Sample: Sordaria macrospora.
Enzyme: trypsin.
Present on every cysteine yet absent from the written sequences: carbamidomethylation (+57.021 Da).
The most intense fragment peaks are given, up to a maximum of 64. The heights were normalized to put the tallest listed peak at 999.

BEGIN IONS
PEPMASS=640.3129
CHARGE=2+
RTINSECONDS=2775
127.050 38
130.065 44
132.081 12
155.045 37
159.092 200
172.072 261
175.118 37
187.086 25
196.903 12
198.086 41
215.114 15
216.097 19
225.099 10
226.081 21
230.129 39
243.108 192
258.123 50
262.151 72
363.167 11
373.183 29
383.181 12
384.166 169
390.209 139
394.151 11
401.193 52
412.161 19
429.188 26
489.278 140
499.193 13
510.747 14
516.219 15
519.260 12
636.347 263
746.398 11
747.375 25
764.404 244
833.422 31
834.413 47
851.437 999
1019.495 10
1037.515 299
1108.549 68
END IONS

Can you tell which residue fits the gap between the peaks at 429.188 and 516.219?
Difference 87.031, in line with serine (S) (residue mass 87.032).

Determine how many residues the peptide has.
It contains 11 residues.

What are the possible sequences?
1. GNAWSQFVQSR, 0.99

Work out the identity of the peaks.
155.045 [b2-17] | 159.092 [immonium W] | 172.072 [b2] | 175.118 [y1] | 198.086 [int SQ-18] | 215.114 [a3] | 216.097 [int SQ] | 225.099 [b3-18] | 226.081 [b3-17] | 230.129 [int AW-28] | 243.108 [b3] | 258.123 [int AW] | 262.151 [y2] | 363.167 [int SQF] | 373.183 [y3-17] | 390.209 [y3] | 401.193 [a4] | 412.161 [b4-17] | 429.188 [b4] | 489.278 [y4] | 499.193 [b5-17] | 510.747 [y8-17^2] | 516.219 [b5] | 519.260 [y8^2] | 636.347 [y5] | 746.398 [y6-18] | 747.375 [y6-17] | 764.404 [y6] | 833.422 [y7-18] | 834.413 [y7-17] | 851.437 [y7] | 1019.495 [y8-18] | 1037.515 [y8] | 1108.549 [y9]

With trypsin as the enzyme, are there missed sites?
No missed sites.

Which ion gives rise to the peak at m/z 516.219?
It is b5 at m/z 516.219: the first 5 residues (GNAWS), charge 1+.

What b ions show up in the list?
b2, b3, b4 and b5.

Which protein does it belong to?
Palmitoyl-protein thioesterase 1 (SMACR_06304, A0A8S8ZCV6), residues 176 to 186.